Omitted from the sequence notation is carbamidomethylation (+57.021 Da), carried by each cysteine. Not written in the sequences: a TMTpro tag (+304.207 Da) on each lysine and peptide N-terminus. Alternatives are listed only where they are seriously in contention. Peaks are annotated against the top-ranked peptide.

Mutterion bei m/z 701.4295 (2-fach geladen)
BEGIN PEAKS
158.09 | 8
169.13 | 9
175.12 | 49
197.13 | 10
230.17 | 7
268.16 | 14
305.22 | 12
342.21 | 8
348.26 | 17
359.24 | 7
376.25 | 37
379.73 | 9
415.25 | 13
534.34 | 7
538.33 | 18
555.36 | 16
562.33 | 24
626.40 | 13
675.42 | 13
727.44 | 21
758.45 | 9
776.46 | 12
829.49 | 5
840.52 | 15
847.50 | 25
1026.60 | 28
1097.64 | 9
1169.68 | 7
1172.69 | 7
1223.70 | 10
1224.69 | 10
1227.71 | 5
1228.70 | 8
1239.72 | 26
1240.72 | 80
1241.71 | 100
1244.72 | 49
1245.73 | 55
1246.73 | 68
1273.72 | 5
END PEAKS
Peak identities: y(1)-NH3 = 158.09, y(1) = 175.12, internal APV = 268.16, whole tag = 305.22, y(3)-NH3 = 342.21, a(1) = 348.26, y(3) = 359.24, b(1) = 376.25, a(2) = 534.34, y(5)-NH3 = 538.33, y(5) = 555.36, b(2) = 562.33, y(6) = 626.40, b(3) = 675.42, y(7) = 727.44, b(4)-H2O = 758.45, b(4) = 776.46, b(5)-H2O = 829.49, y(8) = 840.52, b(5) = 847.50, y(9) = 1026.60
Possible peptides:
1. AWITAPVALR - very high, 99%
Mods: only the fixed ones | Formula: C60[13C]7H109N15[15N]2O15 | Monoisotopic mass: 1400.8465 Da | Error: -1.4 ppm | Backbone bonds with an ion: 7 of 9 | Protein match: Desmoglein-2 (DSG2, Q14126) | Residues the ladder does not order: P6-V7, A8-L9

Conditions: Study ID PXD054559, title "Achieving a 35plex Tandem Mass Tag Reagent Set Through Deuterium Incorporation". Origin (species): Homo sapiens. Sample details: material: cells. Digestion of the proteins employed trypsin. The peptide ions were fragmented by HCD.